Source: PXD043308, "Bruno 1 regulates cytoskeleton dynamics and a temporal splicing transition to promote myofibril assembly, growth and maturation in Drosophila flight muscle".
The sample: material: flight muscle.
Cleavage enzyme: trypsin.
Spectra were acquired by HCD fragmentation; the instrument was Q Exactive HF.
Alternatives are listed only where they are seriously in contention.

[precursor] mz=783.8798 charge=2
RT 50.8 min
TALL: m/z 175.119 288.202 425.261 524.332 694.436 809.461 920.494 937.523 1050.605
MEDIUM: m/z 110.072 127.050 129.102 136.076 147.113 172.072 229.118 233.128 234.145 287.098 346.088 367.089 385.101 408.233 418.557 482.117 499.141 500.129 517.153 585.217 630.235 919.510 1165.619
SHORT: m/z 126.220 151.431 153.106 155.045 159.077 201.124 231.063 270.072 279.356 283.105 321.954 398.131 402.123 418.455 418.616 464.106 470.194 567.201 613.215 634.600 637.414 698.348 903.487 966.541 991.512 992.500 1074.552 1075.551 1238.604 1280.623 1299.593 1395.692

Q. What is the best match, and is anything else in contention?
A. GNDDDIQDGLVHIR
Match confidence: 99%
Other candidates: n/a

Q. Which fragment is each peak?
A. imm(H) = 110.072, b(2)-17 = 155.045, b(2) = 172.072, y(1) = 175.119, internal-DI-28 = 201.124, internal-DI = 229.118, internal-DD = 231.063, b(3)-17 = 270.072, b(3) = 287.098, y(2) = 288.202, internal-DDD = 346.088, b(4)-17 = 385.101, b(4) = 402.123, y(3)-17 = 408.233, y(3) = 425.261, b(5)-18 = 499.141, b(5)-17 = 500.129, b(5) = 517.153, y(4) = 524.332, b(6)-17 = 613.215, b(6) = 630.235, y(5) = 637.414, y(6) = 694.436, y(12)^2+ = 698.348, y(7) = 809.461, y(8)-18 = 919.510, y(8)-17 = 920.494, y(8) = 937.523, y(9) = 1050.605, y(12) = 1395.692

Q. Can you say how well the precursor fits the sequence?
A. m/z calculated: 783.8790. Resulting error: +1.1 ppm.

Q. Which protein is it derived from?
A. Eukaryotic translation initiation factor eIF1 (eIF1, Q9VZS3), residues 18 to 31.